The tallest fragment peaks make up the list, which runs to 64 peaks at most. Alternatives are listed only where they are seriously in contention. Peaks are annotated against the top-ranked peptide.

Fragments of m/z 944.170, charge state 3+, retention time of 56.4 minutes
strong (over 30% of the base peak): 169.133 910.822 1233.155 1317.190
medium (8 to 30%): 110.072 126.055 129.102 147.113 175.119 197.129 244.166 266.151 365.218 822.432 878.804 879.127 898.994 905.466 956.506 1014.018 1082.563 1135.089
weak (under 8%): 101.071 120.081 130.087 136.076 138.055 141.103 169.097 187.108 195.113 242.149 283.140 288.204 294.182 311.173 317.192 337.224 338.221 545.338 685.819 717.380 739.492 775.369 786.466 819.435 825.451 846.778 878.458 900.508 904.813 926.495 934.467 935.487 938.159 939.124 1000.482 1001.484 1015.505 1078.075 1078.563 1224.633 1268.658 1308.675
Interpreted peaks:
101.07	Imm-Q
120.08	Imm-F
141.10	internal PA-CO
169.10	internal PA
169.13	a(2)
175.12	y(1)
195.11	internal PP
197.13	b(2)
266.15	internal PPA
294.18	b(3)
311.17	internal PVN
317.19	y(3)
337.22	a(4)
365.22	b(4)
825.45	y(16)++
898.99	y(17)++
900.51	b(9)-H2O
910.82	y(26)+++
938.16	parent-NH3+++
956.51	y(18)++
1014.02	y(19)++
1015.51	b(10)-H2O
1078.08	y(20)++
1082.56	y(11)
1135.09	y(21)++
1224.63	y(23)-NH3++
1233.16	y(23)++
1268.66	y(24)++
1308.68	y(25)-NH3++
1317.19	y(25)++
Likeliest peptide: VPPAPVNKDDFALVQRPGPGLSQEAAR at M+1
Confidence in the match: 90%
Modified residues: none; Theoretical neutral mass: 2828.4933 Da; Explained intensity: 69%; Protein: Coiled-coil and C2 domain-containing protein 1A (CC2D1A, Q6P1N0); Residues: 548-574; Species: Homo sapiens; Order not fixed by the main ion series: P5-V6, A12-R16, P17-E24

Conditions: Species of origin: Homo sapiens. Sample conditions: material: kidney tissue; method: LC-MS/MS, Q Exactive HF. For digestion, trypsin was used. Which fragmentation method? HCD.